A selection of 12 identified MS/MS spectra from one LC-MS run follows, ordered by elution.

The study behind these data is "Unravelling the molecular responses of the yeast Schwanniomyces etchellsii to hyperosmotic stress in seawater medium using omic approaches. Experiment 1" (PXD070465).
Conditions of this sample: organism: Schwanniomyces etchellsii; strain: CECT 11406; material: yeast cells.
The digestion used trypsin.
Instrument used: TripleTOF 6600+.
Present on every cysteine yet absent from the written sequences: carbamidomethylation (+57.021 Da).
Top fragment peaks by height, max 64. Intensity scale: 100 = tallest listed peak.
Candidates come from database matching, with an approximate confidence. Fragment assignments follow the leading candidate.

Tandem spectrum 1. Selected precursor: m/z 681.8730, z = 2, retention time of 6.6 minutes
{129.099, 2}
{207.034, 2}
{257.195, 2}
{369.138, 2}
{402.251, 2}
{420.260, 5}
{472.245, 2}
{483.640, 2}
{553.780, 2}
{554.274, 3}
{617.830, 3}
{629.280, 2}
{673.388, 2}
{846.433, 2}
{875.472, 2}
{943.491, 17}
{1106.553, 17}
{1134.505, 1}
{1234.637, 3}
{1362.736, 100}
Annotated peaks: 846.433 y8; 943.491 y9 +P; 472.245 y9++; 1106.553 y10 +Y; 553.780 y10++; 1234.637 y11 +K; 617.830 y11++; 257.195 b2 +KK; 420.260 b3 +Y; 875.472 b8; 402.251 b3-H2O; 1362.736 parent
Candidate sequences: {"KKYPTEGAELAR": "high"}

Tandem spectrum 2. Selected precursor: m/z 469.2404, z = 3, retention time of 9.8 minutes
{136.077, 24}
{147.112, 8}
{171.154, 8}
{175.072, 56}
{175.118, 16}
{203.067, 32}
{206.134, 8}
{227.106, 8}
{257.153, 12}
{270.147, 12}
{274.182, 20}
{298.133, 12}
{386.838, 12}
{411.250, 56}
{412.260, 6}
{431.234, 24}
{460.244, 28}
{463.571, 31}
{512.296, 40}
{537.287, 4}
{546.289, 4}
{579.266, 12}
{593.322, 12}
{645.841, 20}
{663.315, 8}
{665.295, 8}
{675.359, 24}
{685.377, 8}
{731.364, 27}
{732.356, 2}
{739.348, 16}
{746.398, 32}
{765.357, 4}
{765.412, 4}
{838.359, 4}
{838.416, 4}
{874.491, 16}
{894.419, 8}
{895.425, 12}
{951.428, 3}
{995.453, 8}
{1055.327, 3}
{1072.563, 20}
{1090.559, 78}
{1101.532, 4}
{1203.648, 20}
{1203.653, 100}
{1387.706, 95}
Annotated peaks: 175.118 y1 +R; 274.182 y2 +V; 411.250 y3 +H; 512.296 y4 +T; 675.359 y5 +Y; 746.398 y6 +A; 874.491 y7 +K; 1090.559 y9 +TD; 1203.648 y10 +L; 645.841 y11++ +S; 203.067 b2 +DS; 731.364 b7; 894.419 b8 +Y; 995.453 b9 +T; 1072.563 y9-H2O; 593.322 y10-H2O++; 175.072 a2; 463.571 parent-NH3+++; 136.077 immonium Y
Candidate sequences: {"DSLTDKAYTHVR": "very high"}

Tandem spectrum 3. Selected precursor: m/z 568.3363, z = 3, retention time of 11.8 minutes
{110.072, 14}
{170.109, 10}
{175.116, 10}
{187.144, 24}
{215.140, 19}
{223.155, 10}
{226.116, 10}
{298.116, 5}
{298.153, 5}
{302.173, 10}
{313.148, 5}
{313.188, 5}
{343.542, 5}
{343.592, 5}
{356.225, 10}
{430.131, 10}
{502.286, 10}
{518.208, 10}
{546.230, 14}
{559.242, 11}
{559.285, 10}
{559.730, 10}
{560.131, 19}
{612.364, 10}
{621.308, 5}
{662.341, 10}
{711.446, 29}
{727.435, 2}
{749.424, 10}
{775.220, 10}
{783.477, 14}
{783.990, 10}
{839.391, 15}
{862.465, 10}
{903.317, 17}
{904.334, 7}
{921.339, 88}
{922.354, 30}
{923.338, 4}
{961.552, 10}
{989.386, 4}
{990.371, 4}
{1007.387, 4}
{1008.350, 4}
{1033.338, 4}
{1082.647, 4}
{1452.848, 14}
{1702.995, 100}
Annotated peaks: 175.116 y1 +R; 711.446 y6; 356.225 y6++; 1082.647 y9 +QDK; 1452.848 y12 +EKL; 783.477 y13++ +L; 749.424 b6; 223.155 a2; 1702.995 parent; 110.072 immonium H
Candidate sequences: {"HLEKLQDKPVLLNR": "high"}

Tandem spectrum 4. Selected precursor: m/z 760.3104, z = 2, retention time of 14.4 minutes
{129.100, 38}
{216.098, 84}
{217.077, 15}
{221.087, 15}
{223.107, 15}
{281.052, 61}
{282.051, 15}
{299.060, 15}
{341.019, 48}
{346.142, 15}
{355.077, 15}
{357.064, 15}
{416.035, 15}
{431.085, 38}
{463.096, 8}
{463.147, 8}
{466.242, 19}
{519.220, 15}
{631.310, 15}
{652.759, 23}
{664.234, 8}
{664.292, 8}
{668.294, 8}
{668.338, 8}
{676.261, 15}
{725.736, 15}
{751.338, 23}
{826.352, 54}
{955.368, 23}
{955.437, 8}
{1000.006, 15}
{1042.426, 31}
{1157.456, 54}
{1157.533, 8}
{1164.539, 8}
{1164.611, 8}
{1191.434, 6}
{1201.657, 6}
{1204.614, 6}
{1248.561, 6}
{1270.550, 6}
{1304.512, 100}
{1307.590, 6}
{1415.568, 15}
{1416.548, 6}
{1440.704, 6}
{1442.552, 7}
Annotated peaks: 466.242 y4; 826.352 y7 +CAE; 1042.426 y9 +SE; 1157.456 y10 +D; 1304.512 y11 +F; 652.759 y11++; 216.098 b2 +SQ; 346.142 b3-NH3; 676.261 b6-H2O
Candidate sequences: {"SQFDSECAEGSFR": "high"}

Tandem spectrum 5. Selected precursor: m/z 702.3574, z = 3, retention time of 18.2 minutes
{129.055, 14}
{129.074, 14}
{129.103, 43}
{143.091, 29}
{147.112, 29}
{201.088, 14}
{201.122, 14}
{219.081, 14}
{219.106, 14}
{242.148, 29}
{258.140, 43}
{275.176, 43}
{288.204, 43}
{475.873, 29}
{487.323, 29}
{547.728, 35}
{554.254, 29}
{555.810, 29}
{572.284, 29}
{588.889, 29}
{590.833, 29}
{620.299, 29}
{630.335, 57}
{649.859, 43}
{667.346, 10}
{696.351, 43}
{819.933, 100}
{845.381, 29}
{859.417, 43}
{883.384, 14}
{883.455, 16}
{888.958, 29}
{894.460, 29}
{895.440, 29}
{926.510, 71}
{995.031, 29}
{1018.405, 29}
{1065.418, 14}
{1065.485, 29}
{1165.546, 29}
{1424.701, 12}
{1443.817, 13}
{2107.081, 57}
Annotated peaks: 147.112 y1 +K; 275.176 y2 +Q; 487.323 y4 +VI; 819.933 y14++; 630.335 y16+++ +LH; 554.254 b5; 895.440 b8 +PMI; 620.299 b11++ +SKE; 859.417 b15++; 129.103 y1-H2O; 258.140 y2-NH3; 696.351 parent-H2O+++
Candidate sequences: {"TDLHSPMISKETYDVIQK": "high"}

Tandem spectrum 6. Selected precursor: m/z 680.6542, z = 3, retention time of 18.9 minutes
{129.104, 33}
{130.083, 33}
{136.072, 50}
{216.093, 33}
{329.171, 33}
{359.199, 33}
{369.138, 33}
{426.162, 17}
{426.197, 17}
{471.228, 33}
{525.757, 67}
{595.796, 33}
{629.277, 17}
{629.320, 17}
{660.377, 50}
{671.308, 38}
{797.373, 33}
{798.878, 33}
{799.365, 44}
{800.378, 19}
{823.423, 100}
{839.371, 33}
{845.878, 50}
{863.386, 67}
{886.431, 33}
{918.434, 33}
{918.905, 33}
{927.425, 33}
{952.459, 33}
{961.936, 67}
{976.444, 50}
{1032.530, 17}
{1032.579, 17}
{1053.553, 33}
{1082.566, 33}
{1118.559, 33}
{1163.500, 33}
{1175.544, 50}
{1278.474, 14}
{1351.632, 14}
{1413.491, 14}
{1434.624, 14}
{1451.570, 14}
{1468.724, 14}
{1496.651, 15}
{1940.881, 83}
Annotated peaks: 359.199 y3 +PSR; 660.377 y6 +STL; 823.423 y7 +Y; 952.459 y8 +E; 595.796 y10++ +HT; 798.878 y13++ +QMF; 863.386 y14++ +E; 927.425 y15++ +Q; 1940.881 y16 +S; 918.434 y15-H2O++; 918.905 y15-NH3++; 961.936 y16-H2O++; 426.197 b4-H2O
Candidate sequences: {"VSQEQMFHTEYSTLPSR": "very high"}

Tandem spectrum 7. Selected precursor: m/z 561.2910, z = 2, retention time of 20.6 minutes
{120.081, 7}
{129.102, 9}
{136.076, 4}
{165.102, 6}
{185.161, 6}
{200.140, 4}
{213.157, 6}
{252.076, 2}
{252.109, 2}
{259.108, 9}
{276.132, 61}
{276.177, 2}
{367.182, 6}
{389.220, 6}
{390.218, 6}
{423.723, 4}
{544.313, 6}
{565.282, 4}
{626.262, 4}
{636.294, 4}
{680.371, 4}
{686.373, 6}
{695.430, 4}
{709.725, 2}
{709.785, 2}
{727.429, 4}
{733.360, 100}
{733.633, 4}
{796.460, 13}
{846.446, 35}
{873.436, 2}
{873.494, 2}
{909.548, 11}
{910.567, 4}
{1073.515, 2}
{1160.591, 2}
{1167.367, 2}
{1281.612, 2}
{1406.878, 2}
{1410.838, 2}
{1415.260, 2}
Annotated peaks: 565.282 y5; 733.360 y7 +PA; 367.182 y7++; 846.446 y8 +L; 423.723 y8++; 276.132 b2 +FQ; 389.220 b3 +L; 259.108 b2-NH3; 120.081 immonium F
Candidate sequences: {"FQLPATMSAR": "high"}

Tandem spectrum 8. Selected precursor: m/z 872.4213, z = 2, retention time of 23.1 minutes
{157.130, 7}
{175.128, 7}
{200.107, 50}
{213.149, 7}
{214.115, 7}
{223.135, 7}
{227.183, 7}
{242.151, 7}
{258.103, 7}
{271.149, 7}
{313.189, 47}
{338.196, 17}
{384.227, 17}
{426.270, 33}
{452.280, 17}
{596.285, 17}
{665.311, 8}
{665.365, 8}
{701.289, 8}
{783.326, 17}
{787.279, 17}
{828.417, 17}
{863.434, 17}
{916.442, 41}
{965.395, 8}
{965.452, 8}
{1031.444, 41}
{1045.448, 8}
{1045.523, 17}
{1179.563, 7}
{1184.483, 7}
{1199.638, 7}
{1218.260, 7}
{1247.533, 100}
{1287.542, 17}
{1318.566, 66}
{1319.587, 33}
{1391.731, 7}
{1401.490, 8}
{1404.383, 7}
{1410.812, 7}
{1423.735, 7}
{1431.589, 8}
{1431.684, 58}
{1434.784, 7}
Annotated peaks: 916.442 y7; 1031.444 y8 +D; 1247.533 y10 +TD; 1318.566 y11 +A; 200.107 b2 +AQ; 313.189 b3 +I; 426.270 b4 +L; 828.417 b8; 242.151 internal QI
Candidate sequences: {"AQILATDDPNYGFYR": "high"}

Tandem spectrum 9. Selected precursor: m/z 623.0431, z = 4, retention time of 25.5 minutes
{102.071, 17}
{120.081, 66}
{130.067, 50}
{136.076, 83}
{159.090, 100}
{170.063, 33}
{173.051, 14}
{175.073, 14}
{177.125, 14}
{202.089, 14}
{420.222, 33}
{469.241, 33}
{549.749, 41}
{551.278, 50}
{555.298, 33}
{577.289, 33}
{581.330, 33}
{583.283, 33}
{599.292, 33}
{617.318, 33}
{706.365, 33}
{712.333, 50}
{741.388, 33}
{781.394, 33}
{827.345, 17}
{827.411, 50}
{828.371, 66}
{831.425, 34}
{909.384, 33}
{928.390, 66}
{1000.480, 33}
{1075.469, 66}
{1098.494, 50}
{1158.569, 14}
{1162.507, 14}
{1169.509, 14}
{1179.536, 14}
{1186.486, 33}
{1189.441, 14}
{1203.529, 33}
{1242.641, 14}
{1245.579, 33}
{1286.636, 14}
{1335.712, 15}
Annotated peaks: 420.222 y3 +WSK; 583.283 y4 +Y; 712.333 y5 +E; 827.345 y6 +D; 928.390 y7 +T; 1075.469 y8 +F; 1203.529 y9 +Q; 469.241 b9++; 1286.636 b11 +YW; 1186.486 y9-NH3; 120.081 immonium F; 136.076 immonium Y; 159.090 immonium W
Candidate sequences: {"TKHPITGDSYWQFTDEYWSK": "high"}

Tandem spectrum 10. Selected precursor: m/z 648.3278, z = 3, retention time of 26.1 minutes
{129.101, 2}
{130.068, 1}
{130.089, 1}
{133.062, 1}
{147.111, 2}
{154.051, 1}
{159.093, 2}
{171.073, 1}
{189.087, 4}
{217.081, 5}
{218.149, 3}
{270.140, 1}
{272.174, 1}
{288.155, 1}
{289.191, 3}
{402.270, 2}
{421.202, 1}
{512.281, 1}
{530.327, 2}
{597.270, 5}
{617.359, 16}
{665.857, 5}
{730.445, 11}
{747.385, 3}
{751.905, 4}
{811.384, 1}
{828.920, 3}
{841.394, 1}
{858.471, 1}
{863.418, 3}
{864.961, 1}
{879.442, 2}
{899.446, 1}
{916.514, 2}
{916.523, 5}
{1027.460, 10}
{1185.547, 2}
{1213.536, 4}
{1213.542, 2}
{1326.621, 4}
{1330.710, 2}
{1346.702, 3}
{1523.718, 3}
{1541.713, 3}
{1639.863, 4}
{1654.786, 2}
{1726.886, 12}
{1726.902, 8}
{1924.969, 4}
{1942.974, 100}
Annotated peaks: 147.111 y1 +K; 218.149 y2 +A; 289.191 y3 +A; 402.270 y4 +L; 530.327 y5 +Q; 617.359 y6 +S; 730.445 y7 +L; 916.523 y8 +W; 1346.702 y12; 751.905 y13++ +R; 1639.863 y14 +H; 1726.902 y15 +S; 217.081 b2 +SE; 597.270 b5 +SHR; 841.394 b7 +PF; 421.202 b7++; 1027.460 b9 +GE; 1213.536 b10 +W; 1326.621 b11 +L; 1541.713 b13 +SQ; 1654.786 b14 +L; 863.418 b15++ +A; 129.101 y1-H2O; 1523.718 b13-H2O; 189.087 a2; 1185.547 a10; 1942.974 parent; 159.093 immonium W
Candidate sequences: {"SESHRPFGEWLSQLAAK": "very high"}

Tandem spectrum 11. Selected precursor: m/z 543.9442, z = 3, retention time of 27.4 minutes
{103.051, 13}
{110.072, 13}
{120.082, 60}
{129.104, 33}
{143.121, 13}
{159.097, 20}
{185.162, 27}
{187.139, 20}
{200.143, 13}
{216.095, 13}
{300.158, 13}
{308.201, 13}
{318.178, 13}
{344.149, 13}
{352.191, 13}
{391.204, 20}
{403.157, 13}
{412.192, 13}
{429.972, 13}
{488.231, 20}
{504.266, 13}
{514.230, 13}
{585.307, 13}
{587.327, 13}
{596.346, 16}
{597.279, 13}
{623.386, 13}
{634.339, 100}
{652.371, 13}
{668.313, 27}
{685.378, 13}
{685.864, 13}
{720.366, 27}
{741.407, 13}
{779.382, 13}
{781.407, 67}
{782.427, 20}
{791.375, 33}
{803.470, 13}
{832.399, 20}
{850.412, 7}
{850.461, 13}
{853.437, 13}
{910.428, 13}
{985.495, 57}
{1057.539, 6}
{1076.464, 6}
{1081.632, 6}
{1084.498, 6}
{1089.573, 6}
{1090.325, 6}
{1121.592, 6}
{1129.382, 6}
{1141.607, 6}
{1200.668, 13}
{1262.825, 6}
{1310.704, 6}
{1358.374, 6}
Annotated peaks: 634.339 y6; 781.407 y7 +F; 391.204 y7++; 985.495 y9 +GF; 216.095 b2 +TN; 514.230 b5-H2O; 318.178 internal LGF; 120.082 immonium F
Candidate sequences: {"TNSQTLGFFSTDLAK": "high"}

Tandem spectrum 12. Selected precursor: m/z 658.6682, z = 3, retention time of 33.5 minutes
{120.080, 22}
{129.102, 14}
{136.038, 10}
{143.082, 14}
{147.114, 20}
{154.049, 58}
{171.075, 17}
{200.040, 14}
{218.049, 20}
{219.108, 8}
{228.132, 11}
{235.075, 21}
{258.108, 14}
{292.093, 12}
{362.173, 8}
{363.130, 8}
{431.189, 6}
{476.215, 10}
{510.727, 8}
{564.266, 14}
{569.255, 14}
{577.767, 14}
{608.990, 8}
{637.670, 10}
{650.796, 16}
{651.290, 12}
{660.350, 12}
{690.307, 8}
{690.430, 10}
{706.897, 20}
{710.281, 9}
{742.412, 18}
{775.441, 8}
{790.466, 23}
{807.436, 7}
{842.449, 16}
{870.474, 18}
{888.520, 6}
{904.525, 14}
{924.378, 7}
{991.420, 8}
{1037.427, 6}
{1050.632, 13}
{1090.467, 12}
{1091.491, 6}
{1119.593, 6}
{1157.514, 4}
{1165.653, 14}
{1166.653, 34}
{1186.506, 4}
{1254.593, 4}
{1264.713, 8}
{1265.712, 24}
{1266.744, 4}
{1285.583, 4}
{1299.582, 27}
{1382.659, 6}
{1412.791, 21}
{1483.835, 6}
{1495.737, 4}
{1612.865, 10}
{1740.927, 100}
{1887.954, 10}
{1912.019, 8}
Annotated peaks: 147.114 y1 +K; 790.466 y7; 1050.632 y9 +FL; 1165.653 y10 +D; 1264.713 y11 +V; 870.474 y16++; 235.075 b2 +SM(+15.99); 292.093 b3 +G; 363.130 b4 +A; 710.281 b7 +EAF; 924.378 b9 +VD; 1285.583 b12 +FLT; 129.102 y1-H2O; 171.075 b2-CH4SO; 120.080 immonium F
Candidate sequences: {"SM(+15.99)GAEAFVDFLTSKDLVK": "very high"}